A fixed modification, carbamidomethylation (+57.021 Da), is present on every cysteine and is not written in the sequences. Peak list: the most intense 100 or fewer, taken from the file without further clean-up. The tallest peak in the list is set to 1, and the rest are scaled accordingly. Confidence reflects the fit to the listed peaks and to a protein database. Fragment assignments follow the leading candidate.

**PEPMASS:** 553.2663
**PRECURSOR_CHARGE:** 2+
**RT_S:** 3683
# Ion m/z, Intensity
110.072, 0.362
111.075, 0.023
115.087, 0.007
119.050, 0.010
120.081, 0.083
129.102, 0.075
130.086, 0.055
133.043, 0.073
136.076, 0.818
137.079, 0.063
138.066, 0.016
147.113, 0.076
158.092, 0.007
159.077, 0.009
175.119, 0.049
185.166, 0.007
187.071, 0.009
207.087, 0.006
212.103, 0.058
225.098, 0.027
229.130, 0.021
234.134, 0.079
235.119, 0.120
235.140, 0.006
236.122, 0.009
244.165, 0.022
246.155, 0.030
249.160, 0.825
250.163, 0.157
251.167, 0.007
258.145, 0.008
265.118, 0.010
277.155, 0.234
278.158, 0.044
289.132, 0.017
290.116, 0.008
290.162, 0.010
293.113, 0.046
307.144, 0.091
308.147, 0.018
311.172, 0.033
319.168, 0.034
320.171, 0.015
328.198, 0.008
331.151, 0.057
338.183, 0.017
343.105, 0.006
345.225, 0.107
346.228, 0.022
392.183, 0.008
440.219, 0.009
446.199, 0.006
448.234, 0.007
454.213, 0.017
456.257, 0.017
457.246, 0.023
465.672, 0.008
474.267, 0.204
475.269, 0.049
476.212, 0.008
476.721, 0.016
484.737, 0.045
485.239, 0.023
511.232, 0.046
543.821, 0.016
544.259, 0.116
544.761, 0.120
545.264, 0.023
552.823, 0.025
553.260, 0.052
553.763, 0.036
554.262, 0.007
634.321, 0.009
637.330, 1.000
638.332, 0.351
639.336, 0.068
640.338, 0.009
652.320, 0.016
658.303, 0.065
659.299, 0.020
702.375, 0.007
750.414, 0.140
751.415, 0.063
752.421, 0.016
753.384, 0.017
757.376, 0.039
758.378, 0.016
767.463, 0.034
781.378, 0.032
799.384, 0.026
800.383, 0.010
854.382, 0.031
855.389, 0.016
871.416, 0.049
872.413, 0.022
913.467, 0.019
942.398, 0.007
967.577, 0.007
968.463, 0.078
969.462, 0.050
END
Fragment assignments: 147.11 (y1+); 307.14 (y2+); 454.21 (y3+); 511.23 (y4+); 658.30 (y5+); 757.38 (y6+); 871.42 (y7+); 968.46 (y8+); 484.74 (y8++); 235.12 (b2+); 448.23 (b4+); 652.32 (b6+); 799.38 (b7+); 129.10 (y1-H2O+); 130.09 (y1-NH3+); 289.13 (y2-H2O+); 290.12 (y2-NH3+); 854.38 (y7-NH3+); 331.15 (b3-H2O+); 781.38 (b7-H2O+); 942.40 (b8-NH3+); 544.26 (precursor-H2O++); 544.76 (precursor-NH3++); 311.17 (internal-PNV); 110.07 (immonium H); 120.08 (immonium F); 133.04 (immonium C(cam)); 111.08 (immonium H 13C); 236.12 (b2+ 13C); 308.15 (y2+ 13C); 485.24 (y8++ 13C); 545.26 (precursor-NH3++ 13C); 758.38 (y6+ 13C); 800.38 (b7+ 13C); 855.39 (y7-NH3+ 13C); 872.41 (y7+ 13C); 969.46 (y8+ 13C)
Candidate: HPNVFGFCK [near certain]
Modified residues: only the fixed ones | Formula: C51H72N14O12S | Precursor error: +0.5 ppm | Share of listed intensity explained: 28% | Bonds covered: 8 of 8 | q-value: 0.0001 | Order taken from the database: none

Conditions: The sample derives from Macaca mulatta. Conditions of this sample: material: cerebrospinal fluid. Digest: trypsin. These are HCD spectra acquired on Q Exactive.